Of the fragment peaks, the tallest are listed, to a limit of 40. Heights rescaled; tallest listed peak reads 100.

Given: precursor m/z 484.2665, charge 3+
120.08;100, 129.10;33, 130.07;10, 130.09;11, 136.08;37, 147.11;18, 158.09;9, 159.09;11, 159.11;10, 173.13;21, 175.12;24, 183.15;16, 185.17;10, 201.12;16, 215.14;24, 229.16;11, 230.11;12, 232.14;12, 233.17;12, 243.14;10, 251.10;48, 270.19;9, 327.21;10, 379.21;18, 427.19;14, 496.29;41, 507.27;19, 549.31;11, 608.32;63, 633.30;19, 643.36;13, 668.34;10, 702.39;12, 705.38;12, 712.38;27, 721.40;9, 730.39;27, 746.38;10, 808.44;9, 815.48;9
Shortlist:
  RLPEFSITQFGR: 99%
Mods: none
Chemical formula: C66H103N19O18
Monoisotopic mass: 1449.7728 Da
Matched intensity: 58%
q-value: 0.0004
Source protein: RPA43 OB domain-containing protein (SEPCBS57363_005999, A0ABP0E2J6)
Residues: 375-386
Measured neutral mass: 1449.778 Da
Residues whose order the peaks leave open: R1-L2, P3-E4
Matched peaks: 175.12 [y1 +R], 232.14 [y2 +G], 379.21 [y3 +F], 507.27 [y4 +Q], 608.32 [y5 +T], 721.40 [y6 +I], 808.44 [y7 +S], 270.19 [b2 +RL], 496.29 [b4 +PE], 643.36 [b5 +F], 730.39 [b6 +S], 158.09 [y1-NH3], 712.38 [b6-H2O], 702.39 [a6], 173.13 [int SI-CO], 201.12 [int SI], 215.14 [int IT], 230.11 [int TQ], 120.08 [immonium F]

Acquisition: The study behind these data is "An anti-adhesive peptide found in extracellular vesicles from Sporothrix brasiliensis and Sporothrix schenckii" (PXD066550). Species sampled: Sporothrix sp. The peptides result from digestion with trypsin. Which instrument and fragmentation? Orbitrap Exploris 480 and HCD.